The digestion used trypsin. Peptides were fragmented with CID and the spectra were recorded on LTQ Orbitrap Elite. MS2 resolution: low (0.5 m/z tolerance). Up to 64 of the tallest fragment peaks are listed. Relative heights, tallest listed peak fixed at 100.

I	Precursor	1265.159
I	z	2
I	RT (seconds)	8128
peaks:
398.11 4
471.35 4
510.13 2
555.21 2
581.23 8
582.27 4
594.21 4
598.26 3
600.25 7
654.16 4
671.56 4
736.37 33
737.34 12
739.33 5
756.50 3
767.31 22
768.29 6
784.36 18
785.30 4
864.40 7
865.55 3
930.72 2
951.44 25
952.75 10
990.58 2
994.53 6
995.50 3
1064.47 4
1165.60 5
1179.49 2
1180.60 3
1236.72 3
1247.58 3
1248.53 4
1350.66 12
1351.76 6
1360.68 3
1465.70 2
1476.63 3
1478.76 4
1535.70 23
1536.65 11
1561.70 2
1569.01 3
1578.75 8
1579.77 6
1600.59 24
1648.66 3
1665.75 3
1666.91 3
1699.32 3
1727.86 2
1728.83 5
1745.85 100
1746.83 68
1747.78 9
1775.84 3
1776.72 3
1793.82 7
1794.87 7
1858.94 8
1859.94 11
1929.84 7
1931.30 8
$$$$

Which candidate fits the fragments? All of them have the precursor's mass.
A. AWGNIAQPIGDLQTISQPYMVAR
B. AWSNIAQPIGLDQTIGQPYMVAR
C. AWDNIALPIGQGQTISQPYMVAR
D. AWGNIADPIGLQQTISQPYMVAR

C (AWDNIALPIGQGQTISQPYMVAR).

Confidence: secure
Peaks accounted for: 1745.85 [y16], 1746.83 [y16 iso1], 736.37 [y6], 951.44 [y8], 1535.70 [y14], 767.31 [b7-NH3], 784.36 [b7], 737.34 [y6 iso1], 1350.66 [y12], 1859.94 [y17 iso1], 1536.65 [y14 iso1], 1578.75 [b15], 1858.94 [y17], 600.25 [b5], 1793.82 [b17], 1929.84 [y18], 1794.87 [b17 iso1], 1351.76 [y12 iso1], 768.29 [b7-NH3 iso1], 1579.77 [b15 iso1], 994.53 [b9], 1165.60 [y10], 1728.83 [y16-NH3], 1478.76 [y13], 1064.47 [y9], 785.30 [b7 iso1], 654.16 [b6-NH3], 1665.75 [b16], 1776.72 [b17-H2O iso1], 1236.72 [b12], 1666.91 [b16 iso1], 1775.84 [b17-H2O], 756.50 [a7], 995.50 [b9 iso1], 1727.86 [y16-H2O], 1465.70 [b14], 1179.49 [b11], 1561.70 [b15-NH3]